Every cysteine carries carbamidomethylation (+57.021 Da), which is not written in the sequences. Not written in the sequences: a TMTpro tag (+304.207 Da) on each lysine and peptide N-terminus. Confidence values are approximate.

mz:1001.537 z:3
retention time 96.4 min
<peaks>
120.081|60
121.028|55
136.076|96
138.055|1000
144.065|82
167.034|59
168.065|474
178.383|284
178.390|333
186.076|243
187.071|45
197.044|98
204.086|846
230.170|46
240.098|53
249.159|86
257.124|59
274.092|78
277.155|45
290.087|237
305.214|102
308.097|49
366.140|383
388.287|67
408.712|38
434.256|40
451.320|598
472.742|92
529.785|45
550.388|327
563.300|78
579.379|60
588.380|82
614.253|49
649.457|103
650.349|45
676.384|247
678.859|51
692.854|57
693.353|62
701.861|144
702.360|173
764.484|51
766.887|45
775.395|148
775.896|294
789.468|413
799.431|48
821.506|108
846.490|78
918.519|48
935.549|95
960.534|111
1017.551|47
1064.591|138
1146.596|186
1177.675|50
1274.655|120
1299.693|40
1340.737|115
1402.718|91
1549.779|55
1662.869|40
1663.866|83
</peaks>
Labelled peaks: 451.32 = y1 +K | 550.39 = y2 +V | 649.46 = y3 +V | 764.48 = y4 +D | 821.51 = y5 +G | 935.55 = y6 +N | 1064.59 = y7 +E | 1177.68 = y8 +I | 1340.74 = y9 +Y | 434.26 = b1 +E | 563.30 = b2 +E | 676.38 = b3 +I | 789.47 = b4 +I | 846.49 = b5 +G | 960.53 = b6 +N | 1017.55 = b7 +G | 1146.60 = b8 +E | 1274.66 = b9 +Q | 1402.72 = b10 +Q | 1549.78 = b11 +F | 1662.87 = b12 +I | 918.52 = y6-NH3 | 120.08 = F immonium | 136.08 = Y immonium | 305.21 = cleaved tag
Potential peptides: {"EEIIGNGEQQFIYIENGDVVK": 0.99}
Modifications: only the fixed ones
Chemical formula: C122[13C]14H214N28[15N]4O43
Monoisotopic mass: 3001.5894 Da
Share of listed intensity explained: 36%
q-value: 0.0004
From protein: Endoribonuclease LACTB2 (Lactb2, Q99KR3)
Protein positions: 111-131
Observed mass: 3001.589 Da

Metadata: The sample was obtained from Mus musculus. Urea lysis, reduction/alkylation, Lys-C/trypsin digestion, TMT16plex (heart, kidney) or TMT11plex (liver) labelling with pooled reference channel, Fe-NTA phosphopeptide enrichment; nanoLC on Orbitrap Eclipse/Lumos, SPS-MS3, FAIMS. Sample details: strain: Collaborative Cross strains (mixed in multiplex); material: kidney; treatment: fasted 6 hours; extract: Fe-NTA phosphopeptide enrichment; multiplexed samples: male and female mice of 58 Collaborative Cross strains plus pooled reference. Peptides were produced with trypsin as the protease. MS/MS fragmentation: HCD.